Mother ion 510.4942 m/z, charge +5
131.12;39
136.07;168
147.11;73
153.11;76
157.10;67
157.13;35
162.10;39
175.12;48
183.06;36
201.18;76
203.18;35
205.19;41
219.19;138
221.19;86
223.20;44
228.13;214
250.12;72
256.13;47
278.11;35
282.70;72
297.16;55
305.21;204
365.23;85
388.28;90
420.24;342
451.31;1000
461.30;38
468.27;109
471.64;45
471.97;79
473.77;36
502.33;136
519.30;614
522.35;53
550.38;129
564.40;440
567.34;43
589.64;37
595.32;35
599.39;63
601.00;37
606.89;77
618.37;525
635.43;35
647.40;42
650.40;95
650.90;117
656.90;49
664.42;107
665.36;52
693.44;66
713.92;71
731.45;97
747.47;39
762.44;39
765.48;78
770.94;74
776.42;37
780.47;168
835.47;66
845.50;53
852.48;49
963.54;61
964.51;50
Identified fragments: 451.31 is y1, 519.30 is b2, 618.37 is b3, 420.24 is b1, 228.13 is internal IN, 305.21 is intact tag, 136.07 is immonium Y, 550.38 is y2, 664.42 is y3, 731.45 is b4, 765.48 is y4, 770.94 is y8²⁺, 250.12 is internal NY-CO, 713.92 is y7²⁺, 599.39 is y5²⁺, 845.50 is b5, 852.48 is y9²⁺, 656.90 is y6²⁺, 647.40 is y3-NH3, 747.47 is y4-H2O, 776.42 is internal NNDK(itraq8), 278.11 is internal NY
Interpretation: (itraq8)-DVVINYNNDK(itraq8)TNVK(itraq8)
Confidence: 0.99
Bonds covered: 13 of 13
Species: Phaeodactylum tricornutum
Precursor neutral mass: 2547.435 Da

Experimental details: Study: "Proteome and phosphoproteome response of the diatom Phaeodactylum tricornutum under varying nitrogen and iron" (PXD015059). In terms of species, the sample is from Phaeodactylum tricornutum. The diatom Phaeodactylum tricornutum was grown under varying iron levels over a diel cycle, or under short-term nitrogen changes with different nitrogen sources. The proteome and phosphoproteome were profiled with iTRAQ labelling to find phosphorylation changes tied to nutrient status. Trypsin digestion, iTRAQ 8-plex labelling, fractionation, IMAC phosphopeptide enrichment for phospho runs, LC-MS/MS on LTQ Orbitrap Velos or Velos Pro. Enzyme used for proteolysis: trypsin. Instrument of acquisition: LTQ Orbitrap Velos.